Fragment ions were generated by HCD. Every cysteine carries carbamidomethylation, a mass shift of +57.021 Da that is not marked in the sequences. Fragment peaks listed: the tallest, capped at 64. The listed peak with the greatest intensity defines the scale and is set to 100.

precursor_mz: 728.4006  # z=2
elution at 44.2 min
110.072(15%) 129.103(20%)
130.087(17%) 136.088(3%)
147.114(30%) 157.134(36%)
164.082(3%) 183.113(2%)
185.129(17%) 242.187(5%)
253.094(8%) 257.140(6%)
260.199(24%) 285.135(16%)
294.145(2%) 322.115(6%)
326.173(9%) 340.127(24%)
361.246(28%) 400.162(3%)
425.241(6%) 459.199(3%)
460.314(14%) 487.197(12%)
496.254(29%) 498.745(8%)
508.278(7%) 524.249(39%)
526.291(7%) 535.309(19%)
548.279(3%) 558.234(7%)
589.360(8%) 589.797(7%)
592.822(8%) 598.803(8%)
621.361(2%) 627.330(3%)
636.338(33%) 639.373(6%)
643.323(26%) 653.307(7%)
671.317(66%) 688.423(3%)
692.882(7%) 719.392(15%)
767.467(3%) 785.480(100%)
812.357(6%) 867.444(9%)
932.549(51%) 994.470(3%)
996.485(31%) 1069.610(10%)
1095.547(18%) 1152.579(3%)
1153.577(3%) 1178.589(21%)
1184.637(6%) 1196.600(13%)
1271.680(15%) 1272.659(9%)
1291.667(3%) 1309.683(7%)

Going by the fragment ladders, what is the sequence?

The precursor at m/z 728.4006, charge 2+, has a neutral mass of 1454.787 Da.

Beginning at water plus a proton (19.018), read the y ions from the C-terminus:
y1 147.114: +128.096 = K
y2 260.199: +113.085 = L/I
y3 361.246: +101.047 = T
y4 460.314: +99.068 = V
y5 589.360: +129.046 = E
y6 688.423: +99.063 = V
y7 785.480: +97.057 = P
y8 932.549: +147.069 = F
y9 1069.610: +137.061 = H
y10 1184.637: +115.027 = D
Subtracting the last y ion from MH+: 271.16 = an unresolved gap

In the b series, reading runs from the N-terminus and begins at a proton (1.007):
b2 185.129: +184.122 = a gap that could be A + L/I
b(n) 524.249: +339.120 = an unresolved gap
b(n) 671.317: +147.068 = F
b(n) 867.444: +196.127 = a gap that could be P + V
b(n) 996.485: +129.041 = E
b(n) 1095.547: +99.062 = V
b(n) 1196.600: +101.053 = T
b(n) 1309.683: +113.083 = L/I
Interval from the last b ion to the full peptide (MH+ less H2O): 128.10 = K

b 185.129 plus y 1184.637 differs from the neutral mass plus two protons by 87.04 = S

Sequence with mass gaps: <184.122>SDHFPVEVTLK. L stands for leucine or isoleucine, which have the same mass.

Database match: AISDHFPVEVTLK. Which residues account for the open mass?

184.122 Da is AI, whose residues add up to 184.121.
Its calculated mass is 1454.777 Da, and the precursor gives 1454.787.

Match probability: 99%
Fragment ions: 110.072 -> H immonium; 129.103 -> y1-H2O; 130.087 -> y1-NH3; 147.114 -> y1; 157.134 -> a2; 185.129 -> b2; 242.187 -> y2-H2O; 253.094 -> DH internal; 257.140 -> HF-CO internal; 260.199 -> y2; 285.135 -> HF internal; 322.115 -> SDH-H2O internal; 326.173 -> PVE internal; 340.127 -> SDH internal; 361.246 -> y3; 400.162 -> DHF internal; 425.241 -> PVEV internal; 460.314 -> y4; 487.197 -> SDHF internal; 496.254 -> a5; 498.745 -> b9^2; 524.249 -> b5; 526.291 -> PVEVT internal; 535.309 -> y9^2; 548.279 -> b10^2; 589.360 -> y5; 589.797 -> b11-H2O^2; 592.822 -> y10^2; 598.803 -> b11^2; 627.330 -> y11-H2O^2; 636.338 -> y11^2; 639.373 -> PVEVTL internal; 643.323 -> a6; 653.307 -> b6-H2O; 671.317 -> b6; 688.423 -> y6; 692.882 -> y12^2; 719.392 -> precursor-H2O^2; 767.467 -> y7-H2O; 785.480 -> y7; 867.444 -> b8; 932.549 -> y8; 996.485 -> b9; 1069.610 -> y9; 1095.547 -> b10; 1178.589 -> b11-H2O; 1184.637 -> y10; 1196.600 -> b11; 1291.667 -> b12-H2O; 1309.683 -> b12